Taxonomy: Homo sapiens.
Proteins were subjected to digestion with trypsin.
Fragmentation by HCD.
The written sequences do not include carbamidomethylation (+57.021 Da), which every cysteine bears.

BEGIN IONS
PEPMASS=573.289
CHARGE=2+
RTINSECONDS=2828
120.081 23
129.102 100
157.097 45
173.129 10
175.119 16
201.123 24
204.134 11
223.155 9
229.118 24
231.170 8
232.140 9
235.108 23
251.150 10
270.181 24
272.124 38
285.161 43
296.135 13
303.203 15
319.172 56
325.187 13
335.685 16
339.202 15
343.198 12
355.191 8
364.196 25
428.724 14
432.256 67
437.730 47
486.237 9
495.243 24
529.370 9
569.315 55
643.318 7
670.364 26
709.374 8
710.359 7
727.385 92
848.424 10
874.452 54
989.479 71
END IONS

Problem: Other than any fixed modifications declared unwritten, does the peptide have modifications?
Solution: Yes. Mods: carbamylation on the N-terminus.

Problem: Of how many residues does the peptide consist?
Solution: 10 residues in total.

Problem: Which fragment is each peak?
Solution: 120.08 [F immonium], 129.10 [a1], 157.10 [b1], 173.13 [internal IS-CO], 175.12 [y1], 201.12 [internal IS], 223.16 [internal HI-CO], 232.14 [y2], 251.15 [internal HI], 272.12 [b2], 285.16 [y5^2+], 296.14 [internal GTH], 319.17 [y3], 335.69 [y6^2+], 355.19 [y7-H2O^2+], 364.20 [y7^2+], 428.72 [y8-H2O^2+], 432.26 [y4], 437.73 [y8^2+], 486.24 [b9^2+], 495.24 [y9^2+], 569.32 [y5], 670.36 [y6], 709.37 [y7-H2O], 710.36 [y7-NH3], 727.39 [y7], 874.45 [y8], 989.48 [y9]

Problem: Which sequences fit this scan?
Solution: {"[Carbamyl]-IDFGTHISGR": "very high"}

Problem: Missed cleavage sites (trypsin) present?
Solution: No site was missed.

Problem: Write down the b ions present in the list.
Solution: b1, b2 and b9.

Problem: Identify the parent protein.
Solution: Methionine aminopeptidase 2 (METAP2, P50579), residues 250 to 259.